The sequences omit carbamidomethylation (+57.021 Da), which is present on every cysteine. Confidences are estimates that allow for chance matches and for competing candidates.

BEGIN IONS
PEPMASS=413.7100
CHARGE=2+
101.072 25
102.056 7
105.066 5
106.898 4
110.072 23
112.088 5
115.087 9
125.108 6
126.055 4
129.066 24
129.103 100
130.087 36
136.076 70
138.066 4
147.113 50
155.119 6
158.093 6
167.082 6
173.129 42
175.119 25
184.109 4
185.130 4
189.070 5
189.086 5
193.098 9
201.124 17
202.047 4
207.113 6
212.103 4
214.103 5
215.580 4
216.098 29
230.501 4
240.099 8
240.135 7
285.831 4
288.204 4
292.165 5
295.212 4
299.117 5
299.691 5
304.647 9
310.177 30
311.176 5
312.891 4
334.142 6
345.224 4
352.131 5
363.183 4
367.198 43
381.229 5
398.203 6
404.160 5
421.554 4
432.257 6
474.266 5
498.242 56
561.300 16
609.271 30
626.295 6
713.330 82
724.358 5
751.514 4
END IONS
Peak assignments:
| m/z | ion |
|---|---|
| 129.103 | y1-H2O+ |
| 713.330 | y6+ |
| 136.076 | immonium Y |
| 498.242 | y4+ |
| 147.113 | y1+ |
| 367.198 | y3+ |
| 173.129 | a2+ |
| 130.087 | y1-NH3+ |
| 310.177 | y2+ |
| 609.271 | y5-NH3+ |
| 216.098 | int(SQ) |
| 101.072 | immonium Q |
| 201.124 | b2+ |
| 626.295 | y5+ |
| 404.160 | int(SQMG) |
| 292.165 | y2-H2O+ |
| 189.070 | int(MG) |
| 352.131 | int(MGY) |
Candidate sequences: {"LSQMGYK": "99%"}
Molecular formula: C36H59N9O11S | Explained intensity: 68% | Cleavages seen: 6 of 6 | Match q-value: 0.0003 | Species: Neurospora crassa | Neutral mass: 825.405 Da

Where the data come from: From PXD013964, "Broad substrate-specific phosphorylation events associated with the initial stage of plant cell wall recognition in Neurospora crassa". Origin (species): Neurospora crassa. The protein sample was treated with trypsin for digestion. For these measurements the instrument was Q Exactive.